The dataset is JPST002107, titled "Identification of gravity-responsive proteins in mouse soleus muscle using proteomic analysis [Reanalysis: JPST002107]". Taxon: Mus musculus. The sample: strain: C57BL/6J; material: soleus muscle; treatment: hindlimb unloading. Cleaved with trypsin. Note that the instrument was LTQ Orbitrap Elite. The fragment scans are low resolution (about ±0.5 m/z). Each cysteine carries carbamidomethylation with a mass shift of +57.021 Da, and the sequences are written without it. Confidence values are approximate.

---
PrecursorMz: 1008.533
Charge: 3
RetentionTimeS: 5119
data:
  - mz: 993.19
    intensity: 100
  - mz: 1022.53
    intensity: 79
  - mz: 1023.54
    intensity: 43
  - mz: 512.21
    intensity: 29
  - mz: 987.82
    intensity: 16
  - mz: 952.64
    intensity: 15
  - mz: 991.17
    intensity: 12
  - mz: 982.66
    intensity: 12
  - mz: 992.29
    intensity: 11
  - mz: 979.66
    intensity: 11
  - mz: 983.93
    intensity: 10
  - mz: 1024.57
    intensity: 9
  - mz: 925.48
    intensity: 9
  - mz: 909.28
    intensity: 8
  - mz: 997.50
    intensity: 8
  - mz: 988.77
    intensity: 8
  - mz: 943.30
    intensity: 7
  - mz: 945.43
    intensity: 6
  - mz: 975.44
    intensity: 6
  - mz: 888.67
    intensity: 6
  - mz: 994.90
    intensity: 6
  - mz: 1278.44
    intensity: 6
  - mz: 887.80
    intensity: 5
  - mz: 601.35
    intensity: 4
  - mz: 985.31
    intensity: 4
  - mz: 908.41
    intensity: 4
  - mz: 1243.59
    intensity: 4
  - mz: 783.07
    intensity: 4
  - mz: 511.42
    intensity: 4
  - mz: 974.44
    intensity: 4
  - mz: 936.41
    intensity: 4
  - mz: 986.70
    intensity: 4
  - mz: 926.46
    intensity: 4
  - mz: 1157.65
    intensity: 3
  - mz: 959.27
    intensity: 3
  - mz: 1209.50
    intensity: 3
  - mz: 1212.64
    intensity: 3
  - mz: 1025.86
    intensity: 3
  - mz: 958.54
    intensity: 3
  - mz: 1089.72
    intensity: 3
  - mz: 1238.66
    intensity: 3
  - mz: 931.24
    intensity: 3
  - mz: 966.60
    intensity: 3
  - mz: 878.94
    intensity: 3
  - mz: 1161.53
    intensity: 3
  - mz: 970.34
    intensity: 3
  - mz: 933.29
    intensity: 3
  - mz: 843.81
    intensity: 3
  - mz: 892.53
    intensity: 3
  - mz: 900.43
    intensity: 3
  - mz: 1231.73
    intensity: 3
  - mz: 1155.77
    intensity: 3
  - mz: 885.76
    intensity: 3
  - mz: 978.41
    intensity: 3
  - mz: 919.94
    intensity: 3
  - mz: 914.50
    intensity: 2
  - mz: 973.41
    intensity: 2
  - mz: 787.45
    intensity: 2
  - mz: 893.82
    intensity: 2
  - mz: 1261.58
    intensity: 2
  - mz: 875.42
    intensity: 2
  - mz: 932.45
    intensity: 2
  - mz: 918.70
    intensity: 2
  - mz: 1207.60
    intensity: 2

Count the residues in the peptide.
Peptide length = 26 residues.

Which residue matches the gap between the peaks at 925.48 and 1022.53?
The two peaks differ by 97.05; this matches proline (P), residue mass 97.05.

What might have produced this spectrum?
LNKLSFLYLDHNDLESVPPNLPESLR
ID confidence: 99%

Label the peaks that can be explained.
1022.53 (y9); 1023.54 (y9+i); 512.21 (y9^2); 979.66 (b8); 925.48 (y8); 909.28 (y16^2); 601.35 (y5); 926.46 (y8+i); 966.60 (y17^2); 1155.77 (b20^2); 787.45 (b13^2); 1207.60 (b10)